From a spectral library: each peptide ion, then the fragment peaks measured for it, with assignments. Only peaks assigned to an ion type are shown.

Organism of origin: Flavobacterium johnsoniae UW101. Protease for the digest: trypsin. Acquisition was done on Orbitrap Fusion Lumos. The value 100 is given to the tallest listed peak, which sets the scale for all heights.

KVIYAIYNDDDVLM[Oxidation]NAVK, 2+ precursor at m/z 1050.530
200.174, Intensität 27 [a(2)]
210.159, Intensität 22 [b(2)-H2O]
211.143, Intensität 8 [b(2)-NH3]
228.169, Intensität 27 [b(2)]
246.180, Intensität 18 [y(2)]
285.155, Intensität 6 [int NAV]
313.258, Intensität 26 [a(3)]
317.217, Intensität 18 [y(3)]
323.243, Intensität 47 [b(3)-H2O]
324.226, Intensität 8 [b(3)-NH3]
330.129, Intensität 7 [int DDV]
333.121, Intensität 11 [int M[Oxidation]NA]
341.253, Intensität 44 [b(3)]
348.190, Intensität 100 [int IYA]
375.169, Intensität 8 [int LM[Oxidation]N]
376.222, Intensität 29 [int VIY]
393.138, Intensität 9 [int YND]
431.260, Intensität 42 [y(4)]
446.205, Intensität 17 [int LM[Oxidation]NA]
447.258, Intensität 37 [int VIYA]
460.129, Intensität 16 [int NDDD]
461.273, Intensität 19 [int IYAI]
476.322, Intensität 18 [a(4)]
486.307, Intensität 6 [b(4)-H2O]
504.316, Intensität 22 [b(4)]
511.252, Intensität 8 [int YAIY]
514.296, Intensität 40 [y(5)-CH4SO]
547.357, Intensität 32 [a(5)]
557.345, Intensität 7 [b(5)-H2O]
575.352, Intensität 68 [b(5)]
578.293, Intensität 29 [y(5)]
627.380, Intensität 37 [y(6)-CH4SO]
660.441, Intensität 24 [a(6)]
688.436, Intensität 36 [b(6)]
691.375, Intensität 30 [y(6)]
726.447, Intensität 23 [y(7)-CH4SO]
790.443, Intensität 10 [y(7)]
841.476, Intensität 16 [y(8)-CH4SO]
851.502, Intensität 13 [b(7)]
905.466, Intensität 13 [y(8)]
956.500, Intensität 17 [y(9)-CH4SO]
1020.491, Intensität 9 [y(9)]
1071.530, Intensität 15 [y(10)-CH4SO]
1135.518, Intensität 13 [y(10)]
1185.565, Intensität 31 [y(11)-CH4SO]
1249.557, Intensität 17 [y(11)]
1310.617, Intensität 20 [b(11)]
1348.628, Intensität 44 [y(12)-CH4SO]
1409.688, Intensität 18 [b(12)]
1412.625, Intensität 27 [y(12)]
1461.712, Intensität 20 [y(13)-CH4SO]
1522.769, Intensität 7 [b(13)]
1525.706, Intensität 13 [y(13)]
1532.748, Intensität 22 [y(14)-CH4SO]
1596.740, Intensität 11 [y(14)]
1695.810, Intensität 17 [y(15)-CH4SO]
ID confidence: 99%